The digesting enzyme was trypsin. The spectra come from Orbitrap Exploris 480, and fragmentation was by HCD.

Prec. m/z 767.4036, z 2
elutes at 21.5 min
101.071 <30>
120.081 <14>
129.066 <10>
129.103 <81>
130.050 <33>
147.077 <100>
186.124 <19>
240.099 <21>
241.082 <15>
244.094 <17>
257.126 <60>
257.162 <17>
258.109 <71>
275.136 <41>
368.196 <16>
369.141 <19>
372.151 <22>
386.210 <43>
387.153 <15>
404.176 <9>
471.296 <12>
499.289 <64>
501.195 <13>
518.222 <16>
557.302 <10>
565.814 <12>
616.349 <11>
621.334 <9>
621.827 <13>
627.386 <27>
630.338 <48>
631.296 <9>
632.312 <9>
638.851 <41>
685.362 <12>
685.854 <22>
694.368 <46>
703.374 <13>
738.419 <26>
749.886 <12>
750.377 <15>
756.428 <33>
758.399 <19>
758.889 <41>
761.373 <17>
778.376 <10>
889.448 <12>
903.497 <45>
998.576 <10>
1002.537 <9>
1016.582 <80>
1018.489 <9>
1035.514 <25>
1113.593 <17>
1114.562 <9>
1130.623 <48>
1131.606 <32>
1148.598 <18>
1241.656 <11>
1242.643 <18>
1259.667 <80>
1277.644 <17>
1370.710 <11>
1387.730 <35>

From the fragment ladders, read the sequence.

The precursor's neutral mass is 1532.793 Da, given m/z 767.4036 and charge 2+.

For the y series, read from the C-terminus and start from water plus a proton (19.018):
y1 147.077: +128.059 = Q
y2 275.136: +128.059 = Q
y3 404.176: +129.040 = E
y4 518.222: +114.046 = N
y6 778.376: +260.154 = a gap (could be F + L/I, in either order)
y8 1035.514: +257.138 = a gap (could be E + K, or R + T, in either order)
y9 1148.598: +113.084 = L/I
y10 1277.644: +129.046 = E
Between the last y ion and the whole peptide (MH+): 256.16 = a gap (could be K + Q, in either order)

b series (read from the N-terminus; start 1.007, a proton):
b(n) 129.066: +128.059 = a gap (could be Q, or A + G, in either order)
b(n) 257.162: +128.096 = K
b(n) 499.289: +242.127 = a gap (could be E + L/I, or K + N, in either order)
b(n) 627.386: +128.097 = K
b(n) 756.428: +129.042 = E
b(n) 903.497: +147.069 = F
b(n) 1016.582: +113.085 = L/I
b(n) 1130.623: +114.041 = N
b(n) 1259.667: +129.044 = E
b(n) 1387.730: +128.063 = Q
From: last b ion; to: whole peptide (MH+ - H2O); difference: 128.06 = Q

What the steps support is (128.059 Da)KELKEFLNEQQ; they leave the rest open. L is written for L/I.

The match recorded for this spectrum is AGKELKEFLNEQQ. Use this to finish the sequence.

128.059 Da is AG, whose residues add up to 128.059.
Its calculated mass is 1532.783 Da, and the precursor gives 1532.793.

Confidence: secure, 99%
Peak annotations:
* 147.077 = y1
* 275.136 = y2
* 404.176 = y3
* 518.222 = y4
* 778.376 = y6
* 1035.514 = y8
* 1148.598 = y9
* 1277.644 = y10
* 703.374 = y11²⁺
* 129.066 = b2
* 257.162 = b3
* 499.289 = b5
* 627.386 = b6
* 756.428 = b7
* 903.497 = b8
* 1016.582 = b9
* 1130.623 = b10
* 565.814 = b10²⁺
* 1259.667 = b11
* 630.338 = b11²⁺
* 1387.730 = b12
* 694.368 = b12²⁺
* 130.050 = y1-NH3
* 257.126 = y2-H2O
* 258.109 = y2-NH3
* 387.153 = y3-NH3
* 501.195 = y4-NH3
* 1018.489 = y8-NH3
* 368.196 = b4-H2O
* 738.419 = b7-H2O
* 998.576 = b9-H2O
* 1113.593 = b10-NH3
* 557.302 = b10-NH3²⁺
* 1241.656 = b11-H2O
* 1242.643 = b11-NH3
* 621.334 = b11-H2O²⁺
* 621.827 = b11-NH3²⁺
* 1370.710 = b12-NH3
* 685.362 = b12-H2O²⁺
* 685.854 = b12-NH3²⁺
* 101.071 = a2
* 471.296 = a5
* 758.399 = parent-H2O²⁺
* 758.889 = parent-NH3²⁺
* 186.124 = GK internal
* 244.094 = NE internal
* 372.151 = NEQ internal
* 120.081 = F immonium